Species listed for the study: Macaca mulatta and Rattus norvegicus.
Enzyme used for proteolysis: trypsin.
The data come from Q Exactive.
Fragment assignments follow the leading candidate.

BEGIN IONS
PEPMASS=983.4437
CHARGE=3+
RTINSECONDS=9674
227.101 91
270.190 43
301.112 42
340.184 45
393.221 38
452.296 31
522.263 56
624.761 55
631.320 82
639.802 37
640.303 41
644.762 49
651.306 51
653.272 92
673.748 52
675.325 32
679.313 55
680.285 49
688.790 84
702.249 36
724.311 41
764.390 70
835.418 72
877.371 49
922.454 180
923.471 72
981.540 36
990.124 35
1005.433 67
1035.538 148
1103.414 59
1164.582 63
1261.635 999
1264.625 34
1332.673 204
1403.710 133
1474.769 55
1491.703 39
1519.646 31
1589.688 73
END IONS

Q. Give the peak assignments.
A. y3 +AFR at 393.221, y4 +E at 522.263, y5 +E at 651.306, y6 +L at 764.390, y7 +A at 835.418, y8 +S at 922.454, y9 +L at 1035.538, y10 +E at 1164.582, y11 +P at 1261.635, y11++ at 631.320, y12 +A at 1332.673, y13 +A at 1403.710, b2 +RL at 270.190, b5 +S(ph)LE at 679.313, b9 at 1103.414, b11++ +NE at 673.748, b4-H3PO4 at 452.296, b7-H3PO4 at 877.371, b9-H3PO4 at 1005.433, b11-H3PO4++ at 624.761, b12-H3PO4++ at 653.272, b13-H3PO4++ at 688.790, b14-H3PO4++ at 724.311, b16-H3PO4 at 1589.688, int PE at 227.101, int NEG at 301.112, int PEL at 340.184

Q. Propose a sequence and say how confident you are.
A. RLS(ph)LES(ph)EGANEGAAAAPELSALEEAFR 99%

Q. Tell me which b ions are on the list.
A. b2, b5, b9 and b11.